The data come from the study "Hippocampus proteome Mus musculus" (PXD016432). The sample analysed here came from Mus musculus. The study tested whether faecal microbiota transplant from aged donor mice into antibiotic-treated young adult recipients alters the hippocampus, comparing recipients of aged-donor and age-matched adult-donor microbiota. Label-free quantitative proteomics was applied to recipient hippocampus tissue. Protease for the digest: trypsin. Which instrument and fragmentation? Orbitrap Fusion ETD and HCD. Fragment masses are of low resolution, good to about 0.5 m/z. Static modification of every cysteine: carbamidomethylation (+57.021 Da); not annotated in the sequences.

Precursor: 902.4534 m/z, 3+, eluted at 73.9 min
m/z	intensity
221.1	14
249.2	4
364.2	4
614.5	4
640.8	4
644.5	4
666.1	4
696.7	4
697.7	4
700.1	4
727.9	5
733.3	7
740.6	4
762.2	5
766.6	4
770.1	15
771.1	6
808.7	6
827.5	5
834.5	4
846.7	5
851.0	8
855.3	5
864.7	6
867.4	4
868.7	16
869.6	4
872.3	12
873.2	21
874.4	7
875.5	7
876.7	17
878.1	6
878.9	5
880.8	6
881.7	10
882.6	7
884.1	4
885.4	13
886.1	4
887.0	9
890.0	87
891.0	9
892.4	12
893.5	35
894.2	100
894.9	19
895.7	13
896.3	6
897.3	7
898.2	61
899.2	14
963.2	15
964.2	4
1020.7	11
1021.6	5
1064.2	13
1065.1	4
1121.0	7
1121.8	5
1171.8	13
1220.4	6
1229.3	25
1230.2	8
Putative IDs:
1. TFDTNSDGTIDFREFIIALSVTSR - high, 99%
Precursor mass error: +1.5 ppm
Share of listed intensity explained: 18%
Backbone bonds with an ion: 10 of 23
Neutral mass: 2704.338 Da
What each peak is: 1229.3 -> y22++, 770.1 -> y13++, 963.2 -> y17++, 221.1 -> a2+, 1171.8 -> y21++, 1064.2 -> y19++, 1020.7 -> y18++, 733.3 -> y7+, 1121.0 -> y20++, 827.5 -> y14++, 249.2 -> b2+, 364.2 -> b3+, 884.1 -> y15++